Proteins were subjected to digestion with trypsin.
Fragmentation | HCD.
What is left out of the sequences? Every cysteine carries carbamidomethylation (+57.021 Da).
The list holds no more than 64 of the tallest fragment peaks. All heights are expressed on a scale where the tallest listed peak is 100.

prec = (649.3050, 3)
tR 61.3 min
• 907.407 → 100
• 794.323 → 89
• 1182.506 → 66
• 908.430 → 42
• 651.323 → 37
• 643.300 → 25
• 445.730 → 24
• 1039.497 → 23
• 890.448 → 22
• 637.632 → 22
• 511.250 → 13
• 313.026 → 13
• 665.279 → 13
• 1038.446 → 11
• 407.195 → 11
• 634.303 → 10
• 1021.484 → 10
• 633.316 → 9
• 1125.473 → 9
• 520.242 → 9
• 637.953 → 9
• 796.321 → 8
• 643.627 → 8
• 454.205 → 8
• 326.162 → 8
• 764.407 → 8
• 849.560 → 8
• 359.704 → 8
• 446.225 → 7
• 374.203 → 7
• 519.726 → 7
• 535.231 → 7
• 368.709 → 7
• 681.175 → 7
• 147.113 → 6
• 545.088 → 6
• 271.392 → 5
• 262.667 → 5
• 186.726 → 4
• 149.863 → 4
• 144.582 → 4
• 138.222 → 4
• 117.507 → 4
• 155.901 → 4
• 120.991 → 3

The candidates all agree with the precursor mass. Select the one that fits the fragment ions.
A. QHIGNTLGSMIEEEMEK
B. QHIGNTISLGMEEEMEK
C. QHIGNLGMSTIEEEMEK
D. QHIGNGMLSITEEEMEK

(A)

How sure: high
Fragment ions: 907.407 [y7] | 794.323 [y6] | 1182.506 [y10] | 651.323 [b6] | 643.300 [parent-H2O³⁺] | 445.730 [b9-H2O²⁺] | 1039.497 [b10] | 890.448 [b9-H2O] | 511.250 [b10-H2O²⁺] | 665.279 [y5] | 1038.446 [y8] | 407.195 [y3] | 1021.484 [b10-H2O] | 633.316 [b6-H2O] | 1125.473 [y9] | 643.627 [parent-NH3³⁺] | 454.205 [y7²⁺] | 326.162 [b6²⁺] | 764.407 [b7] | 519.726 [y8²⁺] | 147.113 [y1]